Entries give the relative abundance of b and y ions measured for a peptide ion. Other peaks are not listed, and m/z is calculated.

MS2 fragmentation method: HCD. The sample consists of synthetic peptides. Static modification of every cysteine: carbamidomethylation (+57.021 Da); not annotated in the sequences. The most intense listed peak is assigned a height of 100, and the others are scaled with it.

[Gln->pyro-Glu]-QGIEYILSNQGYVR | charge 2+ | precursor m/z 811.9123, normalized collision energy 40
1212.637 14 "y10"
1049.574 37 "y9"
936.490 99 "y8"
823.406 74 "y7"
736.374 19 "y6"
687.335 3 "b6"
622.331 10 "y5"
574.251 19 "b5"
494.272 14 "y4"
437.251 6 "y3"
411.187 100 "b4"
282.145 53 "b3"
274.187 11 "y2"
175.119 42 "y1"
169.061 2 "b2"

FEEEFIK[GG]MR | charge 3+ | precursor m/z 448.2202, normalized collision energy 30
937.492 4 "y6"
808.450 11 "y5"
682.272 6 "b5"
661.381 23 "y4"
548.297 100 "y3"
535.203 21 "b4"
406.161 21 "b3"
404.729 4 "y5^2+"
331.194 5 "y4^2+"
306.159 44 "y2"
277.118 30 "b2"
274.652 3 "y3^2+"
175.119 15 "y1"

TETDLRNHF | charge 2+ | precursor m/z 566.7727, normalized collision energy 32
1031.490 11 "y8"
967.459 10 "b8"
902.448 100 "y7"
830.400 34 "b7"
801.400 35 "y6"
716.357 10 "b6"
686.373 75 "y5"
573.289 14 "y4"
516.249 19 "y8^2+"
484.233 22 "b8^2+"
451.728 33 "y7^2+"
401.204 10 "y6^2+"
343.690 13 "y5^2+"
303.145 11 "y2"
231.098 64 "b2"
166.086 13 "y1"

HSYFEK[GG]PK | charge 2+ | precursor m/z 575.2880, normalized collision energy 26
1012.510 100 "y7"
925.478 81 "y6"
906.410 30 "b6"
762.414 29 "y5"
664.273 12 "b5"
615.346 8 "y4"
535.230 6 "b4"
502.235 5 "b7^2+"
486.303 17 "y3"
453.709 2 "b6^2+"
388.162 10 "b3"
244.166 36 "y2"
225.098 74 "b2"
147.113 3 "y1"

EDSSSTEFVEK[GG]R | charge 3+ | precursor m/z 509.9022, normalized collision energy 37
1109.559 2 "y8"
1022.527 4 "y7"
921.479 19 "y6"
792.436 54 "y5"
645.368 71 "y4"
546.299 100 "y3"
417.257 39 "y2"
396.722 2 "y5^2+"
332.109 3 "b3"
323.188 2 "y4^2+"
245.077 5 "b2"
175.119 31 "y1"

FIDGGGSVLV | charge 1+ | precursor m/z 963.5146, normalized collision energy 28
846.436 40 "b9"
816.446 5 "y9"
733.352 100 "b8"
703.362 15 "y8"
634.283 51 "b7"
547.251 23 "b6"
490.230 10 "b5"
433.208 10 "b4"
376.187 18 "b3"
261.160 10 "b2"
231.170 10 "y2"

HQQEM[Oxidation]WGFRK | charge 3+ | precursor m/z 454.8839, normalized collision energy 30
969.461 2 "y7"
840.419 4 "y6"
693.383 65 "y5"
670.261 31 "b5"
613.293 5 "y9^2+"
549.263 4 "y8^2+"
523.226 57 "b4"
507.304 100 "y4"
485.234 2 "y7^2+"
450.282 15 "y3"
420.713 7 "y6^2+"
394.183 26 "b3"
347.195 7 "y5^2+"
335.634 9 "b5^2+"
303.214 4 "y2"
266.125 25 "b2"
262.117 12 "b4^2+"
254.156 6 "y4^2+"
147.113 6 "y1"